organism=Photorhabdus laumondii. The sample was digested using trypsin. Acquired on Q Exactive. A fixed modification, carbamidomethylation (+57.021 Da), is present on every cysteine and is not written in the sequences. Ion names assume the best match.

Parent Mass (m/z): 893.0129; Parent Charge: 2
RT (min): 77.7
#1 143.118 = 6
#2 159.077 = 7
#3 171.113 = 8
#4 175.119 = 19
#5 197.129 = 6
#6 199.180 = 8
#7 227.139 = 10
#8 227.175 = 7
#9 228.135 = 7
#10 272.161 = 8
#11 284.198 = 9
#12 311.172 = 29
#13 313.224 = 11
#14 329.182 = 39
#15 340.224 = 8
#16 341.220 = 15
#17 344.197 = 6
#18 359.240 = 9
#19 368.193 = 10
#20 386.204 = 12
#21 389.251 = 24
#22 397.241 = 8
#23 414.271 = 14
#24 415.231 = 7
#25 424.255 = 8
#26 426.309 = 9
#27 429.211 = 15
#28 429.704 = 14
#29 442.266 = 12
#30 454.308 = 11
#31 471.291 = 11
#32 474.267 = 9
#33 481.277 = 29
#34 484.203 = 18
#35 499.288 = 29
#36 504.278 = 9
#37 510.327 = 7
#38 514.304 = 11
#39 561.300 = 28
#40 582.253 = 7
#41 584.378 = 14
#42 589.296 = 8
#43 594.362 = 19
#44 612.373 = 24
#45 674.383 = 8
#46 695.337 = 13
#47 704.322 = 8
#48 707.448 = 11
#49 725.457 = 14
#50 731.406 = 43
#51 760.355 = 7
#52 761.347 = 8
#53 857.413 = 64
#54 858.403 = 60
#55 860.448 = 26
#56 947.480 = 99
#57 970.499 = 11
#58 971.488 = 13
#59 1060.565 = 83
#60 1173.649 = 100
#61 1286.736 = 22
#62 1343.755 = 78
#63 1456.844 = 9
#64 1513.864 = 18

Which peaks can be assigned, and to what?
175.119: y1 | 389.251: y3 | 504.278: y4 | 561.300: y5 | 674.383: y6 | 731.406: y7 | 860.448: y8 | 947.480: y9 | 1060.565: y10 | 1173.649: y11 | 1286.736: y12 | 1343.755: y13 | 1456.844: y14 | 1513.864: y15 | 159.077: b2 | 272.161: b3 | 329.182: b4 | 442.266: b5 | 499.288: b6 | 612.373: b7 | 725.457: b8 | 311.172: b4-H2O | 424.255: b5-H2O | 481.277: b6-H2O | 594.362: b7-H2O | 707.448: b8-H2O | 414.271: a5 | 471.291: a6 | 584.378: a7 | 143.118: int(IG-CO) | 171.113: int(IG) | 199.180: int(IL-CO) | 227.175: int(IL) | 228.135: int(GLG) | 284.198: int(IGL) | 341.220: int(IGLG)

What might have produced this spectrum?
* SAIGLGILLSEGIGDTLR: confident
Probably mixed in: EANNLGIPVFAVVDTNSDPDGVDFIIPGNDDAIR, charge 4, m/z 893.19; its peaks: 359.240: y3 | 474.267: y4 | 589.296: y5 | 760.355: y7 | 857.413: y8 | 970.499: y9